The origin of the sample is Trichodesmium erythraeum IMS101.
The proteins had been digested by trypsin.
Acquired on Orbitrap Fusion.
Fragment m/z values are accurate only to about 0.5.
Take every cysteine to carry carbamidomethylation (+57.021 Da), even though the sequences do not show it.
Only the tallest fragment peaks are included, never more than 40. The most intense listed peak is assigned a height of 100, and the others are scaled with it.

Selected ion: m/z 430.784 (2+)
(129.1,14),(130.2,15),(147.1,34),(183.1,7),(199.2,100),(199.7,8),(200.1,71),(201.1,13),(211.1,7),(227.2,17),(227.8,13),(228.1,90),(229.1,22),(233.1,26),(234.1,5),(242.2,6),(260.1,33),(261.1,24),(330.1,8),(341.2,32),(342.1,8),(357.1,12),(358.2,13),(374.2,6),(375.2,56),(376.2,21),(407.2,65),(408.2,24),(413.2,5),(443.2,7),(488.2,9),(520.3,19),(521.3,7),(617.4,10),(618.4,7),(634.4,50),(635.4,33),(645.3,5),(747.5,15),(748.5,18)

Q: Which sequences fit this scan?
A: {"LINIFLK": "99%"}

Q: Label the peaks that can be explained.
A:
mz,ion
147.1,y(1)
260.1,y(2)
407.2,y(3)
520.3,y(4)
634.4,y(5)
747.5,y(6)
374.2,y(6)^2
227.2,b(2)
341.2,b(3)
129.1,y(1)-H2O
242.2,y(2)-H2O
617.4,y(5)-NH3
199.2,a(2)
408.2,y(3)+i
521.3,y(4)+i

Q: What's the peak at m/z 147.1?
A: That's y(1) at m/z 147.1, in other words the last residue (K), charge 1+.

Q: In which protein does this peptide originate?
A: Uncharacterized protein (Tery_1943, Q113X7), residues 820 to 826.